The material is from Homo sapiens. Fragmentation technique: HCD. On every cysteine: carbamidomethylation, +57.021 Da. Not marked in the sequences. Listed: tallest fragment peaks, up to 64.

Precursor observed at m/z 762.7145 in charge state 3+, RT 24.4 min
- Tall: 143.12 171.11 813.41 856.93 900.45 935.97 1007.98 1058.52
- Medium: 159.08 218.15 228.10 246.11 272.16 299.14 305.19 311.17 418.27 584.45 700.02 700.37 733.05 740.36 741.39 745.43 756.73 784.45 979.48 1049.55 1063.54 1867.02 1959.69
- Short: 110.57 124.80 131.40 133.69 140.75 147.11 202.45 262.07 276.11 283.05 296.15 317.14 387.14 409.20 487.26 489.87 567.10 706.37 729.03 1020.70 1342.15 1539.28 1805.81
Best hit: AVTGSASSPEQGRSPEPTEISAK
ID confidence: 99%
Next best: none close
Modifications: none
Calculated mass: 2285.1135 Da
Precursor error: +3.6 ppm
Source protein: Filamin A-interacting protein 1-like (FILIP1L, Q4L180)
Protein positions: 1006-1028
Precursor neutral mass: 2285.122 Da
Residues the ladder does not order: A1-V2, P9-E10, Q11-E19
Annotated peaks: 147.11 (y1 +K) | 218.15 (y2 +A) | 305.19 (y3 +S) | 418.27 (y4 +I) | 700.37 (y13^2) | 813.41 (y15^2 +PE) | 856.93 (y16^2 +S) | 900.45 (y17^2 +S) | 935.97 (y18^2 +A) | 979.48 (y19^2 +S) | 1007.98 (y20^2 +G) | 171.11 (b2 +AV) | 272.16 (b3 +T) | 487.26 (b6 +GSA) | 311.17 (b4-H2O) | 740.36 (b9-H2O) | 143.12 (a2) | 159.08 (internal TG) | 228.10 (internal TGS-H2O) | 246.11 (internal TGS)